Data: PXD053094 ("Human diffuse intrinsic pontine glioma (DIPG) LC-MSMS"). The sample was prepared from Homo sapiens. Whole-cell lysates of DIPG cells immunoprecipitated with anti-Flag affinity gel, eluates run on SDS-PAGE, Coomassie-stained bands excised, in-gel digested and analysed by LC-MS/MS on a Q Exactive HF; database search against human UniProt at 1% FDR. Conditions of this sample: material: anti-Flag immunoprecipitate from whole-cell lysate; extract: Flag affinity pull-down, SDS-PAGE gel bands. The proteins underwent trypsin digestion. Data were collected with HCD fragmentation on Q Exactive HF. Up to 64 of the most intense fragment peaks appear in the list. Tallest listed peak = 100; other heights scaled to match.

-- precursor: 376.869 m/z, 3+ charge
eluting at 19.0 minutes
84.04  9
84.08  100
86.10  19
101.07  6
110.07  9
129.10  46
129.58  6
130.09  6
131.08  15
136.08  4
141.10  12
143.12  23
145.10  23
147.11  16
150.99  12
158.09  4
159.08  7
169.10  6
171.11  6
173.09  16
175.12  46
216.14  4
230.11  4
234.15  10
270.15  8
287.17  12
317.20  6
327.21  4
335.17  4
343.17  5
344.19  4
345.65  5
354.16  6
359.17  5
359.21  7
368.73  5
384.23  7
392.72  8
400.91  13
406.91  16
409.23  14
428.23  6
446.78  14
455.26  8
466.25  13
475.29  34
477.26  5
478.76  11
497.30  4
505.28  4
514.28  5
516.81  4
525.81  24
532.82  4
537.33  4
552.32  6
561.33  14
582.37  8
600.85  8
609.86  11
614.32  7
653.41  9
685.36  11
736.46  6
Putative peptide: TATAVAHC[Propionamide]KR
How sure: 75%
Annotated peaks: y1 = 175.12, y3 = 477.26, y4 = 614.32, y5 = 685.36, y6(2+) = 392.72, y7(2+) = 428.23, y8(2+) = 478.76, b2 = 173.09, y1-NH3 = 158.09, y9-H2O(2+) = 505.28, a2 = 145.10, imm. K-NH3 = 84.08, imm. H = 110.07